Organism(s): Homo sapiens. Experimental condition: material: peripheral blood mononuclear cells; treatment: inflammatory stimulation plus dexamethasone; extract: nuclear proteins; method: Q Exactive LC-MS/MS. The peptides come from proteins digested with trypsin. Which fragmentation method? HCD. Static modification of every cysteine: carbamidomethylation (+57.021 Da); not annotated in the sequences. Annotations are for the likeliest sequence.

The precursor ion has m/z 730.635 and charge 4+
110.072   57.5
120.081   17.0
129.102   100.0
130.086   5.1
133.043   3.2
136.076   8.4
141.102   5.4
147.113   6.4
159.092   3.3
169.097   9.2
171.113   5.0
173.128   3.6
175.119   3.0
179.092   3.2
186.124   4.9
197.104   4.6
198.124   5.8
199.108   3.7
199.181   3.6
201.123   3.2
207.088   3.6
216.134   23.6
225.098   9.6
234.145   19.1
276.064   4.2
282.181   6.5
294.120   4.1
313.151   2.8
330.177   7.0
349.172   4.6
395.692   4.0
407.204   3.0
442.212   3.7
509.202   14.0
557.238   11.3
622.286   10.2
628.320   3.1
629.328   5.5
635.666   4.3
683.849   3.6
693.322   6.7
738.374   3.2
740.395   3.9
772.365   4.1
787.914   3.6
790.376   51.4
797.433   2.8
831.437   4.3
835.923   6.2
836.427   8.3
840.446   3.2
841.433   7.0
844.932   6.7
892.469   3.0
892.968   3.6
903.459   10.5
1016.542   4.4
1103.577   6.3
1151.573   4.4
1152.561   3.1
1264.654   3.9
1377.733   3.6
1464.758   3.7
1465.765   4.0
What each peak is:
110.072,immonium H
120.081,immonium F
129.102,y1-H2O
130.086,y1-NH3
133.043,immonium C(cam)
136.076,immonium Y
141.102,internal PA-CO
147.113,y1
159.092,immonium W
169.097,internal PA
173.128,internal LS-CO
197.104,internal SH-CO
198.124,b2-H2O
199.108,b2-NH3
201.123,internal LS
207.088,internal SH-H2O
216.134,b2
225.098,internal SH
234.145,y2
276.064,internal CD
282.181,internal LPA
313.151,b3-NH3
330.177,b3
349.172,y3
395.692,y7²⁺
442.212,internal PALC
509.202,y4
557.238,internal PALCD
622.286,y5
683.849,b11²⁺
693.322,y6
740.395,b12²⁺
772.365,y7-H2O
790.376,y7
831.437,b14-H2O²⁺
840.446,b14²⁺
903.459,y8
1016.542,y9
1103.577,y10
Peptide matches:
1. SKNVGWRLDYFLLSHSLLPALCDSK (prob. 99%)
Mods: only the fixed ones | Chemical formula: C133H207N35O37S | Monoisotopic mass: 2918.5113 Da | Explained intensity: 81% | Backbone bonds with an ion: 15 of 24 | Species: Homo sapiens | Observed mass: 2918.511 Da | Residues whose order the peaks leave open: S1-K2, V4-F11, L13-S14